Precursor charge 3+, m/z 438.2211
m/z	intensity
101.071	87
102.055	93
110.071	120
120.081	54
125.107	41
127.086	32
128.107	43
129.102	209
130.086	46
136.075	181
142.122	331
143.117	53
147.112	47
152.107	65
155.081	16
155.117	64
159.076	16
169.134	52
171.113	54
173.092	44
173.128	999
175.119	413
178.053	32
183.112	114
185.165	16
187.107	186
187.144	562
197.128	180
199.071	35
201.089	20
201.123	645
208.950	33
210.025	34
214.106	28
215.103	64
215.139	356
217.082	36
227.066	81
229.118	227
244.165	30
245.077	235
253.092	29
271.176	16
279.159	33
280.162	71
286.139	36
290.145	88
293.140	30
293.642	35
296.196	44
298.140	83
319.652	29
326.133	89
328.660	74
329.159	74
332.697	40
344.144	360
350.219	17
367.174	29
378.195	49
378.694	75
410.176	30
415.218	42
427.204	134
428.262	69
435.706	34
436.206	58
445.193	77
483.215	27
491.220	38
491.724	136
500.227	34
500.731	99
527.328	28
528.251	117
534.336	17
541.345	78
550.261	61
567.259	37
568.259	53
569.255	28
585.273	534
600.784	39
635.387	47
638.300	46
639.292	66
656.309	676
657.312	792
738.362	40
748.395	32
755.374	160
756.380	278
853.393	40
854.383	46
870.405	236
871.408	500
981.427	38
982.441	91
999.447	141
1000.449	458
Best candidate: ITVEDVAGTHDR
Probability correct: 0.99
Modifications: none
Elemental formula: C54H89N17O21
Cleavages seen: 10 of 11
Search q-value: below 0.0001
Protein: Pyruvate kinase (RAM_12555, A0A9R0NUS5)
Residues: 93-104
Residues whose order the peaks leave open: I1-T2
Fragment assignments: {"y1 +R": 175.119, "y2 +D": 290.145, "y3 +H": 427.204, "y3++": 214.106, "y4 +T": 528.251, "y5 +G": 585.273, "y5++": 293.140, "y6 +A": 656.309, "y6++": 328.660, "y7 +V": 755.374, "y7++": 378.195, "y8 +D": 870.405, "y8++": 435.706, "y9 +E": 999.447, "y9++": 500.227, "b2 +IT": 215.139, "y3-NH3": 410.176, "y5-H2O": 567.259, "y6-H2O": 638.300, "y6-H2O++": 319.652, "y9-H2O": 981.427, "y9-H2O++": 491.220, "b2-H2O": 197.128, "b3-H2O": 296.196, "a2": 187.144, "int(DVA)": 286.139, "int(VED-H2O)": 326.133, "int(VED)": 344.144, "int(AGTH)": 367.174, "int(TVED)": 445.193, "imm E": 102.055, "imm H": 110.071}

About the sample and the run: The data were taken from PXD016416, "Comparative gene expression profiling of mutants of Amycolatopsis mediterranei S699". Biological source: Amycolatopsis mediterranei S699. Sample conditions: material: cells. Protein digestion was performed with trypsin. Spectra were acquired on Q Exactive.